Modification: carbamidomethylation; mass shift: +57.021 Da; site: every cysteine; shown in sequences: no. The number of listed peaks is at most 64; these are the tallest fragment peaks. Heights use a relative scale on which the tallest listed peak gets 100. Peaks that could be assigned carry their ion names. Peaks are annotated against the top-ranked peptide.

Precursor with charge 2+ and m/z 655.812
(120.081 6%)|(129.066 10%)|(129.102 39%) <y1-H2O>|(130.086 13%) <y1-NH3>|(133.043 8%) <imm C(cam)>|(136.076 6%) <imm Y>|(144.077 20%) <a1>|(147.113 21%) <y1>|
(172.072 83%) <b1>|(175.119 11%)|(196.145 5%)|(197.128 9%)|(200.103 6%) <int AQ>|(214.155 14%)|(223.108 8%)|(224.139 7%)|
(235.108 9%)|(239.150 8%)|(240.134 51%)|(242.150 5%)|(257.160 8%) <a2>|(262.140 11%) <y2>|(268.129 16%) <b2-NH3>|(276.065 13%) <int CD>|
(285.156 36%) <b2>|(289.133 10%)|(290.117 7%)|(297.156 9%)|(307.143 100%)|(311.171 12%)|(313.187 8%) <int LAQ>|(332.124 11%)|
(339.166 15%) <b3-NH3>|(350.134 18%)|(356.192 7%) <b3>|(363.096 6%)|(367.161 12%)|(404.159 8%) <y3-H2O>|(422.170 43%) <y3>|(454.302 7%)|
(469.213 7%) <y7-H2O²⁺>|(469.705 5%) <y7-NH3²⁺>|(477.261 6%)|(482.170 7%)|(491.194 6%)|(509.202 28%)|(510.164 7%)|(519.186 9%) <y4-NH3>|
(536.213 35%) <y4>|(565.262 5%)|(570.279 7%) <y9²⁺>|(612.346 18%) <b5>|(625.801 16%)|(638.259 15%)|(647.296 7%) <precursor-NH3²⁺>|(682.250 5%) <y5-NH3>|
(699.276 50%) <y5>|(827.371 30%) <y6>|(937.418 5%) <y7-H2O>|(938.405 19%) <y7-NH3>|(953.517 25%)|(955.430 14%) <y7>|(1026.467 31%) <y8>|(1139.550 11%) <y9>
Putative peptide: (carb)-QLAQKYNCDK (0.99)
Mods: carbamylation on the N-terminus
Elemental formula: C54H87N17O19S
Theoretical neutral mass: 1309.6085 Da
From protein: Ubiquitin-ribosomal protein eL40 fusion protein (UBA52, P62987)
Position in protein: 84-93
Precursor neutral mass: 1309.609 Da
Order not shown by the fragments: none

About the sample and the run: The sample was obtained from Homo sapiens. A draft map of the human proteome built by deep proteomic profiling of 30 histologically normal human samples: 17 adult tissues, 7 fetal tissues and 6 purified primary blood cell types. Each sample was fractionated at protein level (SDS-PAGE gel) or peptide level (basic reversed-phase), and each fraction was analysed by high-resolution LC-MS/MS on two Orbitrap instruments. The proteins underwent trypsin digestion. Fragmentation: HCD.